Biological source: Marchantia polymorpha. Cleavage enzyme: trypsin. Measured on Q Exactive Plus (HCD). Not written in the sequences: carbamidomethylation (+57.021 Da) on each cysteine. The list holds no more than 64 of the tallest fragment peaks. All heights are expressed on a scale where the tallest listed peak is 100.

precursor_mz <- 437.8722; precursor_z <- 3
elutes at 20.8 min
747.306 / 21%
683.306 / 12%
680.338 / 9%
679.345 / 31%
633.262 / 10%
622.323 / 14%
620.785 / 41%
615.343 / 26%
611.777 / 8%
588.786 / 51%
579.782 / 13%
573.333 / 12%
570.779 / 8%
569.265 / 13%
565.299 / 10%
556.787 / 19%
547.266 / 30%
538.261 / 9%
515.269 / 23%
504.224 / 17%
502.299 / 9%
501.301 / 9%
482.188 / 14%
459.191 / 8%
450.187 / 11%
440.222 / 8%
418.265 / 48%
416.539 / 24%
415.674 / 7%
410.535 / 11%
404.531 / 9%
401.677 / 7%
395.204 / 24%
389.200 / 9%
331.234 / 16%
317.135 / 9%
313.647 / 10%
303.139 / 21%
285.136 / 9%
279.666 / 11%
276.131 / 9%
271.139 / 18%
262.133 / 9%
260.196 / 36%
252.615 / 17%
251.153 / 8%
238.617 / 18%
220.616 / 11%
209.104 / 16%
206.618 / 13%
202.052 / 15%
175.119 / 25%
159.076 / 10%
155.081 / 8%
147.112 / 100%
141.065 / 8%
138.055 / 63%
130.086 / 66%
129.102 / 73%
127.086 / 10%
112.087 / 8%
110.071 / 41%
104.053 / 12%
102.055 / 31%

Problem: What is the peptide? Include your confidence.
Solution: AM[Oxidation]REEGGM[Oxidation]SAIK (high, 99%)

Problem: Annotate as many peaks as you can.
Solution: 102.055: immonium E | 104.053: immonium M | 112.087: immonium R-17 | 129.102: y1-18 | 130.086: y1-17 | 147.112: y1 | 155.081: b2-64 | 252.615: b4^2+ | 260.196: y2 | 317.135: b5^2+ | 331.234: y3 | 416.539: precursor-64^3+ | 418.265: y4 | 440.222: b4-64 | 482.188: b9-18^2+ | 501.301: y5-64 | 504.224: b4 | 515.269: y10-64^2+ | 538.261: y10-18^2+ | 547.266: y10^2+ | 565.299: y5 | 569.265: b5-64 | 588.786: y11-64^2+ | 611.777: y11-18^2+ | 615.343: y7-64 | 620.785: y11^2+ | 622.323: y6 | 633.262: b5 | 679.345: y7 | 683.306: b7-64 | 747.306: b7

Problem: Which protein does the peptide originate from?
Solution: Glutamine synthetase (AXG93_2899s1310, A0A176VCM0), residues 332 to 343; number of other genes with the same peptide: 1.

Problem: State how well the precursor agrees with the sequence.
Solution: Theoretical m/z 437.8726; mass error -0.8 ppm.